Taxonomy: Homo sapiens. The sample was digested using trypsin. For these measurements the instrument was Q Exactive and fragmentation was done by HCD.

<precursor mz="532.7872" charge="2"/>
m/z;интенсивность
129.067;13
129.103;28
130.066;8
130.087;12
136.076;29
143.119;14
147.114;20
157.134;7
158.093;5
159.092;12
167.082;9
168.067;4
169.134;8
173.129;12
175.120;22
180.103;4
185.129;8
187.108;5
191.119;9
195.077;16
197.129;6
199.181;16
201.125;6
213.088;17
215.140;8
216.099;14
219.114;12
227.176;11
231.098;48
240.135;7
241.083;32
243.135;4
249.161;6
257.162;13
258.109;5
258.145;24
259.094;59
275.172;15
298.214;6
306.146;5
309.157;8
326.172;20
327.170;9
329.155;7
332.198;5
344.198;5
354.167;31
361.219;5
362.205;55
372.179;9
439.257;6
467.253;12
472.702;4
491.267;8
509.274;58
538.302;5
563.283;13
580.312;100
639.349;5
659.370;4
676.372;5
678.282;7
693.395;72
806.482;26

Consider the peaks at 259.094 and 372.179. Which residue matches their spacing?
Peak-to-peak difference 113.085; matches leucine or isoleucine (L/I), residue mass 113.084.

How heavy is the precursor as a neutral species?
The value is 1063.560 Da, the product of (m/z − 1.00728) and 2.

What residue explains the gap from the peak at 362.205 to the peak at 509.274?
The gap comes to 147.069. The residue that fits is phenylalanine (F), residue mass 147.068.

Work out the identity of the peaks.
129.103: y1-H2O | 130.087: y1-NH3 | 147.114: y1 | 157.134: LA-CO internal | 185.129: LA internal | 191.119: AF-CO internal | 199.181: IL-CO internal | 215.140: Q[Deamidated]I-CO internal | 216.099: SQ internal | 219.114: AF internal | 227.176: IL internal | 231.098: a2 | 241.083: b2-H2O | 243.135: Q[Deamidated]I internal | 257.162: y2-H2O | 258.145: y2-NH3 | 259.094: b2 | 275.172: y2 | 298.214: ILA internal | 306.146: AFS internal | 332.198: LAF internal | 344.198: y3-H2O | 354.167: b3-H2O | 362.205: y3 | 372.179: b3 | 467.253: b4-H2O | 491.267: y4-H2O | 509.274: y4 | 563.283: y5-NH3 | 580.312: y5 | 676.372: y6-NH3 | 693.395: y6 | 806.482: y7

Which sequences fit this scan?
EQ[Deamidated]ILAFSQK [confident, 98%]

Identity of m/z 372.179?
The peak at m/z 372.179 is the ion b3, which here means the first 3 residues (EQI), charge 1+.

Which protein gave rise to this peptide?
Carbonic anhydrase 4 (CA4, P22748), residues 247 to 255.